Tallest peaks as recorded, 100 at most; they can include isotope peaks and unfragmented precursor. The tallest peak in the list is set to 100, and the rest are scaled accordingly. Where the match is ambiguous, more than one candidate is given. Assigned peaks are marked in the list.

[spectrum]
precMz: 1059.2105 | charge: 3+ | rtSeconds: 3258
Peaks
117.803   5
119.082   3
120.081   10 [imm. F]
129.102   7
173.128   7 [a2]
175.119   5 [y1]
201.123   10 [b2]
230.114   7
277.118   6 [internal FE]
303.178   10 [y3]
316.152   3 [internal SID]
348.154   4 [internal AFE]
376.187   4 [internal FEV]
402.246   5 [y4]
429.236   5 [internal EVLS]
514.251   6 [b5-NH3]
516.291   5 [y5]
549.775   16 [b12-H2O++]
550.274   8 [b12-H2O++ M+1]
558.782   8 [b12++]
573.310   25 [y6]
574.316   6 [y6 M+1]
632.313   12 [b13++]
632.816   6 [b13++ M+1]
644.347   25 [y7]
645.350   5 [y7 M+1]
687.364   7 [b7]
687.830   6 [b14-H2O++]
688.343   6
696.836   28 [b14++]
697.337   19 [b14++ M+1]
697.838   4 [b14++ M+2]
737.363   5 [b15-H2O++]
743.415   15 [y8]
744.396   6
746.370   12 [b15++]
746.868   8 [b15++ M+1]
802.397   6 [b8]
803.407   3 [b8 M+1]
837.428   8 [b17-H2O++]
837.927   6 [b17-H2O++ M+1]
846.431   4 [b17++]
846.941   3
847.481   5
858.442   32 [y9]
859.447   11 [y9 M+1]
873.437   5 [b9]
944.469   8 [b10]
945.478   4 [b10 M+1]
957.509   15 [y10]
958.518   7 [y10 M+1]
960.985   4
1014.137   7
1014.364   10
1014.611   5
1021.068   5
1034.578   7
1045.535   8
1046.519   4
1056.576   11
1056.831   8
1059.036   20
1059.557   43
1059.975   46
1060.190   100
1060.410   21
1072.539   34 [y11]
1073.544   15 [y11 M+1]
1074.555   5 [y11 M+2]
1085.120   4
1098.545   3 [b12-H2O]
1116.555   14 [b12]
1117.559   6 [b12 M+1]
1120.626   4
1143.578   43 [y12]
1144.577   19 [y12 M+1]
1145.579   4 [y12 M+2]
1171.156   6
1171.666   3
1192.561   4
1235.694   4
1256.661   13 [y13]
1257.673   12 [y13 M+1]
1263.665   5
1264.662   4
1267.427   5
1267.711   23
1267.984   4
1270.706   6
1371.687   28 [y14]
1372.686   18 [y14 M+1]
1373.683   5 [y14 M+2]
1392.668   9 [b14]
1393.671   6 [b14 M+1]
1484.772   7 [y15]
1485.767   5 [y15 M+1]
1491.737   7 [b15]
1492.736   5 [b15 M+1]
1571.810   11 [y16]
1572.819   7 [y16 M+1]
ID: TVSDKGVDAATAFEVLSIDIADVDVAGNVGAR
Assignment confidence: 0.99
Could also be: -
Theoretical neutral mass: 3174.6045 Da; Intensity explained: 62%; Bonds covered: 24 of 31; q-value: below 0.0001; Source protein: Flotillin-like protein FloA (floA, B2UQ16); Organism: Akkermansia muciniphila; Order not fixed by the main ion series: T1-V2, S3-V7, T11-A12, G30-A31

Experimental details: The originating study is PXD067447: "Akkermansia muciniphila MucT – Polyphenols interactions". The sample was sourced from Akkermansia muciniphila ATCC BAA-835. Conditions of this sample: strain: MucT (ATCC BAA-835); material: cells; medium: basal medium; treatment: vehicle control; time: 21 h. Digestion protease: trypsin. Mass spectrometer: Orbitrap Exploris 480. Fragmentation method: HCD.